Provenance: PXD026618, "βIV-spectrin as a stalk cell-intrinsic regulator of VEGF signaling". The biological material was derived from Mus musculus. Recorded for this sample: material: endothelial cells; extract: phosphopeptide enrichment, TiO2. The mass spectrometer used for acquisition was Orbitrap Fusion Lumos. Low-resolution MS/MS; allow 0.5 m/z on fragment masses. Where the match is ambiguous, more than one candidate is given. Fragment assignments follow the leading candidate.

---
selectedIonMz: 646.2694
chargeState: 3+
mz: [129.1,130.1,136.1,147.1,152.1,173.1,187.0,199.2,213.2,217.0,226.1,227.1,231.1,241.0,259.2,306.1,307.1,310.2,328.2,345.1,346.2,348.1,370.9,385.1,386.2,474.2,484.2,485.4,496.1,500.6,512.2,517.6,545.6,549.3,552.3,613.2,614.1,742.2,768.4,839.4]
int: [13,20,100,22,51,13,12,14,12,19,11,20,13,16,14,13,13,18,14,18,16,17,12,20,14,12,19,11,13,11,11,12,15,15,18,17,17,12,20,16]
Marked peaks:
* 147.1 = y1
* 310.2 = y2
* 552.3 = y4
* 768.4 = y6
* 839.4 = y7
* 549.3 = y9++
* 129.1 = y1-H2O
* 130.1 = y1-NH3
* 484.2 = b5-H3PO4
* 385.1 = b4-H3PO4 or y6++
* 136.1 = imm(Y)
Top candidate: S[Phospho]LSDVEEEEASEELYK
Estimated probability: 65%
Could also be: SLS[Phospho]DVEEEEASEELYK [35%]
The site of the modification is ambiguous.
Taxon: Mus musculus